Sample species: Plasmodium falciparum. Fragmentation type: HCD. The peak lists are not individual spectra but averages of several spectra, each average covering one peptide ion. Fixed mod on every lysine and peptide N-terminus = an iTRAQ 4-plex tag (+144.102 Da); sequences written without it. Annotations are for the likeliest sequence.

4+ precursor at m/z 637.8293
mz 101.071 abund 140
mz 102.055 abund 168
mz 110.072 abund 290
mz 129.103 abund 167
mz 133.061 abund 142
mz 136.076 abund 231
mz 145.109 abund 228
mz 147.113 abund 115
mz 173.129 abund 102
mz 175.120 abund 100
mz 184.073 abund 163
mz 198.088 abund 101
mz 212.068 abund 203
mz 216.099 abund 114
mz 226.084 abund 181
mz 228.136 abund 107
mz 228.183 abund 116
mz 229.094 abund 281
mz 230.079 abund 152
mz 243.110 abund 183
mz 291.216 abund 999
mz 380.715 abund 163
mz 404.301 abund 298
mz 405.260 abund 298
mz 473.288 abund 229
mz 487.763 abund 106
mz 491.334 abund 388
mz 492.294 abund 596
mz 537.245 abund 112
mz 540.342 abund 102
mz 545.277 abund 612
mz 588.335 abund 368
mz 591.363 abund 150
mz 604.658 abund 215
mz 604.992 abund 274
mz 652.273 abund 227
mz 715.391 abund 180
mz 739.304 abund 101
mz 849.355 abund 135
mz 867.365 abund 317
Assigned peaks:
291.216 y1
404.301 y2
491.334 y3
473.288 b3
715.391 b5
101.071 immonium Q
145.109 whole tag
Candidate peptides:
#1 QSINQSNNQSINQTNNQSIK, strong
Molecular formula: C97[13C]6H174N34[15N]2O39
Matched intensity: 27%
Backbone bonds with an ion: 5 of 19
Protein's organism: Plasmodium falciparum
Order not shown by the fragments: Q1-I3, N4-Q5, S6-Q17